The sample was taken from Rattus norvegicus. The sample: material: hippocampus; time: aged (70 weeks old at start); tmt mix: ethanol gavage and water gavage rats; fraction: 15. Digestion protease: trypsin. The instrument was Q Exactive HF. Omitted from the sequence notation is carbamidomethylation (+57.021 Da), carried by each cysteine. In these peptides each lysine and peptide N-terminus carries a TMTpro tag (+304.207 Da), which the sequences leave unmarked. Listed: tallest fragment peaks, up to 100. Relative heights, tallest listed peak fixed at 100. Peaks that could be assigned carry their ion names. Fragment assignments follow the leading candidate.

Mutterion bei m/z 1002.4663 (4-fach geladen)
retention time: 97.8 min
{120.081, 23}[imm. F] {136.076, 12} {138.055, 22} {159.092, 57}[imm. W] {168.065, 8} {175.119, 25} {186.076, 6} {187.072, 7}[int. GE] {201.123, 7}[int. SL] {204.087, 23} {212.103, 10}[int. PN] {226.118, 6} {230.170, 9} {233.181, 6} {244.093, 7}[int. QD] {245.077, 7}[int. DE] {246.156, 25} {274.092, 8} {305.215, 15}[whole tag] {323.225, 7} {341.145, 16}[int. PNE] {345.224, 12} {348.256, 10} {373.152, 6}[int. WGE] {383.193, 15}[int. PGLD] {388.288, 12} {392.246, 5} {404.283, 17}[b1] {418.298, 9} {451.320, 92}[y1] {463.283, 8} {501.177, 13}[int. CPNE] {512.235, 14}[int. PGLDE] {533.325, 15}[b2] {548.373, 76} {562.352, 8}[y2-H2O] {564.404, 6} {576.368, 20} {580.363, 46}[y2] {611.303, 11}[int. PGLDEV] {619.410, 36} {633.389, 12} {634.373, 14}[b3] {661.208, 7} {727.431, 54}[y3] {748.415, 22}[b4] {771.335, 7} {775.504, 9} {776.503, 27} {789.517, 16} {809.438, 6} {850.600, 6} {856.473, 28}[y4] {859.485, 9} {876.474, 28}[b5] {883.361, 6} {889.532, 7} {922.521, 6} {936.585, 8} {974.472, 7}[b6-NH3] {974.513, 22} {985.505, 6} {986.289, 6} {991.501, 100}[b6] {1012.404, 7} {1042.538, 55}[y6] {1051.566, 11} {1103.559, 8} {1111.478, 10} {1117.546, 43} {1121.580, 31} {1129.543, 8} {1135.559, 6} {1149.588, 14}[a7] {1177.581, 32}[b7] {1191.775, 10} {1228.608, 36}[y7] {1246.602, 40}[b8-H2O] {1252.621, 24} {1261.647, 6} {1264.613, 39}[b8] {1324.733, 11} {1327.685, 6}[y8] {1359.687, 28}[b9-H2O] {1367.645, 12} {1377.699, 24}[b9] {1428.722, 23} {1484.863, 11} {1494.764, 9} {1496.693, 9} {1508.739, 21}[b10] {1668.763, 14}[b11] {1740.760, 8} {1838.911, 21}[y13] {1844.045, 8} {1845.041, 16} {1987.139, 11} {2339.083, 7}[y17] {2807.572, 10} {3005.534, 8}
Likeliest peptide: VETNQDWSLMCPNECPGLDEVWGEEFEK
Certainty: high
Lower-ranked matches: none
Mods: only the fixed ones
Formula: C162[13C]14H262N38[15N]4O58S3
Matched intensity: 55%
Bonds covered: 19 of 27
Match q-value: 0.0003
Measured neutral mass: 4005.836 Da
Order taken from the database: P12-C15, P16-E20, G23-E24